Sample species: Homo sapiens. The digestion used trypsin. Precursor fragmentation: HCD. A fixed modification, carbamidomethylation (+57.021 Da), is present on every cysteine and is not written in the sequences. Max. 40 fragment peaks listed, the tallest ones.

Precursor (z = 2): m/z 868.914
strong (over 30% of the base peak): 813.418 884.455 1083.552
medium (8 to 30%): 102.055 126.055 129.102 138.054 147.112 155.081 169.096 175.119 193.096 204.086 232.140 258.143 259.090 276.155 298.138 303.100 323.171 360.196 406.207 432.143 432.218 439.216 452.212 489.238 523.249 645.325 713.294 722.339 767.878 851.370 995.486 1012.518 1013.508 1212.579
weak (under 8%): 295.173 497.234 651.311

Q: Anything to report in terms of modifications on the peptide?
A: Negative.

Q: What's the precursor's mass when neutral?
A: 1735.813 Da; that is (m/z − 1.00728) times 2.

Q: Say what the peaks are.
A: 102.055 (Imm-E) | 155.081 (int(PG)) | 169.096 (int(PA)) | 175.119 (y1) | 232.140 (y2) | 298.138 (int(PAE)) | 323.171 (int(PGPA)) | 360.196 (y4) | 452.212 (int(PGPAE)) | 489.238 (y5) | 497.234 (int(PAEAQ)) | 523.249 (int(PGPAEA)) | 645.325 (y7) | 767.878 (y17++) | 813.418 (y9) | 884.455 (y10) | 995.486 (y11-NH3) | 1012.518 (y11) | 1083.552 (y12) | 1212.579 (y13)

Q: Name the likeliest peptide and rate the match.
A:
1) DSPGPAEAQAPAGVEAGGR	99%

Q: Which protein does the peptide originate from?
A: Solute carrier family 35 member F3 (SLC35F3, Q8IY50), residues 32 to 50.